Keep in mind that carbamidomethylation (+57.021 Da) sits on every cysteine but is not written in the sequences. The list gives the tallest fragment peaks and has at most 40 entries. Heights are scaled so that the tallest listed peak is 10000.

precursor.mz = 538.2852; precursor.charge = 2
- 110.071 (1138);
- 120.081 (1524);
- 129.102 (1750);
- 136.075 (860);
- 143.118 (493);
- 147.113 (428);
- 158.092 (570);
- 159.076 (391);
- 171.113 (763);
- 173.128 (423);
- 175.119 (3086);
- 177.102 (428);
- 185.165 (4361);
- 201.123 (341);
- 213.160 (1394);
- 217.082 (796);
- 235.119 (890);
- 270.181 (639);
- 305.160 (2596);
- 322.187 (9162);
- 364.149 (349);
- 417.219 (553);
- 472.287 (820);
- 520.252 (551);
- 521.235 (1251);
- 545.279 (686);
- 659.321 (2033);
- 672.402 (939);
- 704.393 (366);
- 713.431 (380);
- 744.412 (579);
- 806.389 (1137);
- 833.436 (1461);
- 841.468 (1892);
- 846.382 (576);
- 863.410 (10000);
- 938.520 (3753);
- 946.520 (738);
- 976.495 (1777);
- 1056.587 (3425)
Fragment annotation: 175.119: y1 | 417.219: y3 | 545.279: y4 | 659.321: y5 | 806.389: y6 | 863.410: y7 | 976.495: y8 | 213.160: b2 | 270.181: b3 | 158.092: y1-NH3 | 846.382: y7-NH3 | 185.165: a2 | 143.118: int LG-CO | 171.113: int LG | 120.081: imm(F)
Assignment: VLGFNQNQR
P(correct): 0.99
Other candidates: -
Monoisotopic mass: 1074.5570 Da
Error: -1.1 ppm
Bond coverage: 7 of 8
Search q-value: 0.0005
Precursor neutral mass: 1074.556 Da
Order taken from the database: N7-Q8

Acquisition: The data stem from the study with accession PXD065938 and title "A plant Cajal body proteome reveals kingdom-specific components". organism=Nicotiana benthamiana. The sample: material: leaf nuclear fractions and isolated Cajal bodies; extract: fluorescence-activated sorted nuclei and particles, crosslink reversed; method: label-free, Orbitrap Exploris 480, top20 HCD; pooled peak list. The peptides come from proteins digested with trypsin. Charge deconvolution was applied to those fragments whose charge was readable.